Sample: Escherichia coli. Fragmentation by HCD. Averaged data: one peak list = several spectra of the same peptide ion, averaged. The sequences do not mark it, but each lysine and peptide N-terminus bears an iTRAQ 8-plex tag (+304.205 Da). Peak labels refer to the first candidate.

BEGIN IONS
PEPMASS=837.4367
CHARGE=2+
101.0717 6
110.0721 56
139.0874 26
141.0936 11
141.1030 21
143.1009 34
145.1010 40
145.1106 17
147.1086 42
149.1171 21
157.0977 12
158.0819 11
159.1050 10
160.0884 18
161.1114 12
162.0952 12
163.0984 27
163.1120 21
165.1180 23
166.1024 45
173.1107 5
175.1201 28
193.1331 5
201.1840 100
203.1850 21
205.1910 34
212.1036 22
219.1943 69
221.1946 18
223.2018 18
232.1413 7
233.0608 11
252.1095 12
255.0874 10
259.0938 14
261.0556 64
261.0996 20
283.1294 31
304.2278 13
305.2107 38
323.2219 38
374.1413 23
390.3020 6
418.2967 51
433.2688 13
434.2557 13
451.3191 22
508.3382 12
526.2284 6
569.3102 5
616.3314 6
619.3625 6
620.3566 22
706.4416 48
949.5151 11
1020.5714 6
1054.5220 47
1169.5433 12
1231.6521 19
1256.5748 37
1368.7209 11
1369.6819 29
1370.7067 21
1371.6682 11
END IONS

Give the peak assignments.
175.1201 = y1 +R, 232.1413 = y2 +G, 569.3102 = y5 +SHI, 1054.5220 = y9, 1169.5433 = y10 +N(deam), 1256.5748 = y11 +S, 418.2967 = b1 +I, 620.3566 = b3 +SN(deam), 390.3020 = a1, 101.0717 = immonium Q, 110.0721 = immonium H, 305.2107 = tag ion

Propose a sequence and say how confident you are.
ISN(deam)GNWQSHIGR
How sure: 0.99

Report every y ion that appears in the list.
y1, y2, y5, y9, y10 and y11.